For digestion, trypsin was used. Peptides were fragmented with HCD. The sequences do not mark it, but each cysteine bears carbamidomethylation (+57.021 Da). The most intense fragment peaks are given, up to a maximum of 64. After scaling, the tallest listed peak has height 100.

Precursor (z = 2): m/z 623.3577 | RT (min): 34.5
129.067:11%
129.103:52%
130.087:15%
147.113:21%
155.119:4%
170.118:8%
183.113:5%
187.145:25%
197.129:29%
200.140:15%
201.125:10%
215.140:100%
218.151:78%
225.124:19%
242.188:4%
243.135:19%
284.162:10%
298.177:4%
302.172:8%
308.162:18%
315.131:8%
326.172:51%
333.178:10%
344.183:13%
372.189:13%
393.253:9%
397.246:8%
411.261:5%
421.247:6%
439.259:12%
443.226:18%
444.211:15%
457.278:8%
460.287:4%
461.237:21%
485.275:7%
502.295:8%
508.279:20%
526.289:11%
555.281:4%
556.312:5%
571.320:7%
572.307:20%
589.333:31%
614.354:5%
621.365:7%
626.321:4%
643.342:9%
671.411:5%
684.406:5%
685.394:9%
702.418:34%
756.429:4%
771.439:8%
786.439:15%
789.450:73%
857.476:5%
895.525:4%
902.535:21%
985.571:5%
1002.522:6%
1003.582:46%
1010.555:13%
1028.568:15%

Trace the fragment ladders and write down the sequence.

From precursor m/z 623.3577 and charge 2+, the neutral mass comes to 1244.701 Da.

Beginning at water plus a proton (19.018), read the y ions from the C-terminus:
y1 147.113: +128.095 = K
y2 218.151: +71.038 = A
y3 333.178: +115.027 = D
y4 461.237: +128.059 = Q
y5 589.333: +128.096 = K
y6 702.418: +113.085 = L/I
y7 789.450: +87.032 = S
y8 902.535: +113.085 = L/I
y9 1003.582: +101.047 = T
Beyond the last y ion, up to the whole peptide (MH+): 242.13 = a gap, perhaps E + L/I, or K + N

We read the b series from the N-terminus, starting from a proton (1.007):
b2 243.135: +242.128 = a gap, perhaps E + L/I, or K + N
b3 344.183: +101.048 = T
b? 1028.568: +684.385 = a gap of unknown composition
Gap from the last b ion to MH+ - H2O: 199.13 = a gap, perhaps A + K

Combined: [242.128]TLSLKQDAK. These steps give only the mass of each gap. L = Leu or Ile.

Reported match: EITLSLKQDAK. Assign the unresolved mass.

- EI: calculated 242.127, observed 242.128
Whole peptide: calculated 1244.698 Da, measured 1244.701.

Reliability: 99%
Peak labels: 129.103 = y1-H2O, 130.087 = y1-NH3, 147.113 = y1, 200.140 = y2-H2O, 201.125 = y2-NH3, 215.140 = a2, 218.151 = y2, 225.124 = b2-H2O, 242.188 = int. LK, 243.135 = b2, 284.162 = int. TLS-H2O, 302.172 = int. TLS, 315.131 = int. QDA, 326.172 = b3-H2O, 333.178 = y3, 344.183 = b3, 372.189 = int. KQD, 439.259 = b4-H2O, 443.226 = y4-H2O, 444.211 = y4-NH3, 457.278 = b8++, 461.237 = y4, 485.275 = int. LKQD, 502.295 = y9++, 526.289 = b5-H2O, 571.320 = y5-H2O, 572.307 = y5-NH3, 589.333 = y5, 614.354 = precursor-H2O++, 684.406 = y6-H2O, 685.394 = y6-NH3, 702.418 = y6, 771.439 = y7-H2O, 789.450 = y7, 895.525 = b8-H2O, 902.535 = y8, 985.571 = y9-H2O, 1003.582 = y9, 1010.555 = b9-H2O, 1028.568 = b9